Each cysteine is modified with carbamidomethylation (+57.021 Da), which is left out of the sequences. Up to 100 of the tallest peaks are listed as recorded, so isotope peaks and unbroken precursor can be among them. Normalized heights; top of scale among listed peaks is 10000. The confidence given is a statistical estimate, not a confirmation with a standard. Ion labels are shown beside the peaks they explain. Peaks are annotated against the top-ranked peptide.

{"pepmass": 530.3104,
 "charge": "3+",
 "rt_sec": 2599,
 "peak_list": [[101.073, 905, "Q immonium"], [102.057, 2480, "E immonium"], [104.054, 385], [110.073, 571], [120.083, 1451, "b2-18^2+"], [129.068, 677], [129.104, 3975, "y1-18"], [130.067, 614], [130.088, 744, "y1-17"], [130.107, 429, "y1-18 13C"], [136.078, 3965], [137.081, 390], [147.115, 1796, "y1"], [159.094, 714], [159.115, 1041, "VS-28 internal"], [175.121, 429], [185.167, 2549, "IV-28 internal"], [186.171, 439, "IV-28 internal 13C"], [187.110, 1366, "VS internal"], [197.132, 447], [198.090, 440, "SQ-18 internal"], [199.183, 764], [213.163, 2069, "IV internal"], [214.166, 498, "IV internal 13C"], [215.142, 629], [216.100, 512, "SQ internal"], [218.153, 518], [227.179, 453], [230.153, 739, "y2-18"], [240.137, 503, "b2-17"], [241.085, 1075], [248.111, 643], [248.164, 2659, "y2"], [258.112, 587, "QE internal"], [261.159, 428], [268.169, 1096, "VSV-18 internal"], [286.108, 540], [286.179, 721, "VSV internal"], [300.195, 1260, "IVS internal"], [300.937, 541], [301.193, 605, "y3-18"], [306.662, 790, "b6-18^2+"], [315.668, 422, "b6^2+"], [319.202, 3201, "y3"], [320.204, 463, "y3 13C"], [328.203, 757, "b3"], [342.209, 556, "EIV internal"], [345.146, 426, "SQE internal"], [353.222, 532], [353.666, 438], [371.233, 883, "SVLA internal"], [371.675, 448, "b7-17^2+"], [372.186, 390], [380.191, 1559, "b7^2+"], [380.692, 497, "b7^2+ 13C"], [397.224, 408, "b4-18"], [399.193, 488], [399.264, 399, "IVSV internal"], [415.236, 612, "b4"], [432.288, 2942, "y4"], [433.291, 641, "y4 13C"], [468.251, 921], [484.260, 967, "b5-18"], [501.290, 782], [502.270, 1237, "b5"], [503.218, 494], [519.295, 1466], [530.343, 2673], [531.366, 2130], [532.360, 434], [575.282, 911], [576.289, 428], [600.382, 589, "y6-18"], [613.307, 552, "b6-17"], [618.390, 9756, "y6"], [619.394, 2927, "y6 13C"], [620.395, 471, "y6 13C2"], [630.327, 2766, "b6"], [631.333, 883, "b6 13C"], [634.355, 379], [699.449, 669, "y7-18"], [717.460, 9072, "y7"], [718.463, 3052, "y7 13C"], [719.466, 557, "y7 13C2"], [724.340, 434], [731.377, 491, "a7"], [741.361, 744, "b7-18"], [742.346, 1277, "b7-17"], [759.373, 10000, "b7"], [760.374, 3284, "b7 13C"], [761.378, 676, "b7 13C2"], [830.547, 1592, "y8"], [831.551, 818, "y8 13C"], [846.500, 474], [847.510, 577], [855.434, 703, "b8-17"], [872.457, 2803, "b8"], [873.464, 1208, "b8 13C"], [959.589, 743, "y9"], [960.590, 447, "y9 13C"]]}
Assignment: KQASSQEIVSVLATK, probability 0.99
Chemical formula: C68H121N19O24 | Monoisotopic mass: 1587.8832 Da | Matched intensity: 79% | Cleavages seen: 11 of 14 | Source protein: CopY/TcrY family copper transport repressor (RAK27_05980, A0AAW9JX34) | Organism: Carnobacterium maltaromaticum | Measured neutral mass: 1587.909 Da

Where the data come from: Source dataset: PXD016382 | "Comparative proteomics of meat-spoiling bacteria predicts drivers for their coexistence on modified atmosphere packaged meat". Sample conditions: material: bacterial cells; medium: meat simulation medium; time: exponential growth phase. The enzyme used for digestion was trypsin. Instrument used: Q Exactive HF-X. Fragmentation used: HCD.